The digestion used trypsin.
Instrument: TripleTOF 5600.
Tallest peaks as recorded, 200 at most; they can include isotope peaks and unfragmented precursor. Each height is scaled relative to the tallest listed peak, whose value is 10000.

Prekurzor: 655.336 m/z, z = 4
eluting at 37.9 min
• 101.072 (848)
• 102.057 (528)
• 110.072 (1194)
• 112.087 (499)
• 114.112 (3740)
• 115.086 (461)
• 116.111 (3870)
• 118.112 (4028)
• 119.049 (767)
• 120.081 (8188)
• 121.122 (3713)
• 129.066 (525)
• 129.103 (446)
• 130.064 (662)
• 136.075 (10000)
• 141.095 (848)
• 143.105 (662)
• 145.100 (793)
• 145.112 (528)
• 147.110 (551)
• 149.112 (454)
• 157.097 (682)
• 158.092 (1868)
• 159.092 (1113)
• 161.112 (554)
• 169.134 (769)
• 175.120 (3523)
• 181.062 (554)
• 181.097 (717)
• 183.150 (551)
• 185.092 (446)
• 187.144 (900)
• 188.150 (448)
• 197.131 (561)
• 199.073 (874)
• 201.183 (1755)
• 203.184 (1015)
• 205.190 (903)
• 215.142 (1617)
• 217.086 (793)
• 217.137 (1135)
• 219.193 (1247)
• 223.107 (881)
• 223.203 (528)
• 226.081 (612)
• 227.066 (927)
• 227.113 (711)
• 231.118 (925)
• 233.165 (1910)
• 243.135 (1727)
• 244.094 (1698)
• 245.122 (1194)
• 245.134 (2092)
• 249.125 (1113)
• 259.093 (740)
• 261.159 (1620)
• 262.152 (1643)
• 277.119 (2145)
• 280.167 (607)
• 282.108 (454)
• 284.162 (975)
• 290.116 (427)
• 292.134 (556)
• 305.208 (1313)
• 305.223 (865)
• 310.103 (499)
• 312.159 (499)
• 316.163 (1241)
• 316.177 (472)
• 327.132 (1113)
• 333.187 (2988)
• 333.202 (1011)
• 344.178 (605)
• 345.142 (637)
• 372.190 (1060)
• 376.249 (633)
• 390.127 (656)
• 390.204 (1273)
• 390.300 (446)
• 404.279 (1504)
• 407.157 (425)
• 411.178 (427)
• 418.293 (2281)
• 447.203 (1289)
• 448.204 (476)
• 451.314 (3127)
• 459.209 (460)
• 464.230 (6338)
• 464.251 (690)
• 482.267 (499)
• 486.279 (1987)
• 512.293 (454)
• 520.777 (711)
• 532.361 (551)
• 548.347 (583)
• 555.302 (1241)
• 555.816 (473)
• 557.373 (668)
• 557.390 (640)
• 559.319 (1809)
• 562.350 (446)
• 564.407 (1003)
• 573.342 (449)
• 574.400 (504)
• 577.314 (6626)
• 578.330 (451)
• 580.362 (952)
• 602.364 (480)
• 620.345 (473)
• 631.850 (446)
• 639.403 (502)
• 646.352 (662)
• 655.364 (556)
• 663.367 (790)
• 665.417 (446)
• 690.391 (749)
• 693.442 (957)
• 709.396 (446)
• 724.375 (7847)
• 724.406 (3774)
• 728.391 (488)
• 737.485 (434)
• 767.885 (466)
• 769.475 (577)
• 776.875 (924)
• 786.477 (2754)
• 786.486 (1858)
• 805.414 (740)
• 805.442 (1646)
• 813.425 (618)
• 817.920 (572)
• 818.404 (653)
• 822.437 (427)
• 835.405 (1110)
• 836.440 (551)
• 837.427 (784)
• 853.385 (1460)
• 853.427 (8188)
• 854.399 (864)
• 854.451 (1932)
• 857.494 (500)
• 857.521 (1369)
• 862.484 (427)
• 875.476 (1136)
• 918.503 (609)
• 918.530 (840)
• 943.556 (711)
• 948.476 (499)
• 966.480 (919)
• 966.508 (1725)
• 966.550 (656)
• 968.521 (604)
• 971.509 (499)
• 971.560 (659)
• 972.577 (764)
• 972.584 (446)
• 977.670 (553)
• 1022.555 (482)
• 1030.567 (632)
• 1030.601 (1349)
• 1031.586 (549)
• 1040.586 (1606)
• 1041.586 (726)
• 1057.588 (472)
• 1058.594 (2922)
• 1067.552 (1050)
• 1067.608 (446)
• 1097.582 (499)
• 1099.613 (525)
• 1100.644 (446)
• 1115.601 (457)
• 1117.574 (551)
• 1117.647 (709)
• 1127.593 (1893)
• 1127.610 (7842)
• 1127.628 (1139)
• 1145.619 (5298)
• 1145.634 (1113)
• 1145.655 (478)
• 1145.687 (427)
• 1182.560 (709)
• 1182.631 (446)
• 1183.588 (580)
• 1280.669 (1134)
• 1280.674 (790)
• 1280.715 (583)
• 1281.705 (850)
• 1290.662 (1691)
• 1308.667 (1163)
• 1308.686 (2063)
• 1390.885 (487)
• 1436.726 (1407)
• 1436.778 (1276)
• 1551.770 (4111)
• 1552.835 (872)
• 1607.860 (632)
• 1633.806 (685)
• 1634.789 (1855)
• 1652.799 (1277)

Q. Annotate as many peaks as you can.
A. 175.120 is y1 +R, 262.152 is y2 +S, 333.187 is y3 +A, 464.230 is y4 +M, 577.314 is y5 +L, 724.375 is y6 +F, 853.427 is y7 +E, 966.508 is y8 +L, 1067.552 is y9 +T, 1182.560 is y10 +D, 418.293 is b1 +(+304.21)-L, 574.400 is b2 +R, 786.477 is b4 +PD, 857.521 is b5 +A, 971.560 is b6 +N, 486.279 is b6++, 1058.594 is b7 +S, 1145.619 is b8 +S, 1308.686 is b9 +Y, 1436.726 is b10 +Q, 1551.770 is b11 +D, 1652.799 is b12 +T, 158.092 is y1-NH3, 245.122 is y2-NH3, 316.163 is y3-NH3, 447.203 is y4-NH3, 835.405 is y7-H2O, 557.373 is b2-NH3, 1040.586 is b7-H2O, 1127.610 is b8-H2O, 1290.662 is b9-H2O, 767.885 is b11-NH3++, 1634.789 is b12-H2O, 817.920 is b12-H2O++, 818.404 is b12-NH3++, 390.300 is a1, 943.556 is a6, 1030.601 is a7, 217.137 is internal LM-CO, 233.165 is internal FL-CO, 243.135 is internal LE, 244.094 is internal QD, 245.134 is internal LM, 249.125 is internal EF-CO, 261.159 is internal FL, 277.119 is internal EF, 290.116 is internal MAS, 327.132 is internal QDT-H2O, 345.142 is internal QDT, 372.190 is internal LEF-H2O, 390.204 is internal LEF, 407.157 is internal YQD, 459.209 is internal DTLE, 101.072 is imm. Q, 112.087 is imm. R-NH3, 136.075 is imm. Y, 114.112 is tag reporter, 116.111 is tag reporter, 118.112 is tag reporter, 121.122 is tag reporter, 448.204 is y4-NH3 M+1, 1041.586 is b7-H2O M+1

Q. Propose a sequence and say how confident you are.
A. (+304.21)-LRPDANSSYQDTLEFLMASR
How sure: 99%
Runners-up: none in contention

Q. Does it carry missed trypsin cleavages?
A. Count: 0.

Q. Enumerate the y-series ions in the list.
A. y1, y2, y3, y4, y5, y6, y7, y8, y9 and y10.

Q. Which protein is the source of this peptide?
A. FERM, ARHGEF and pleckstrin domain-containing protein 1 (FARP1, A0ABI7YJ78), residues 280 to 299.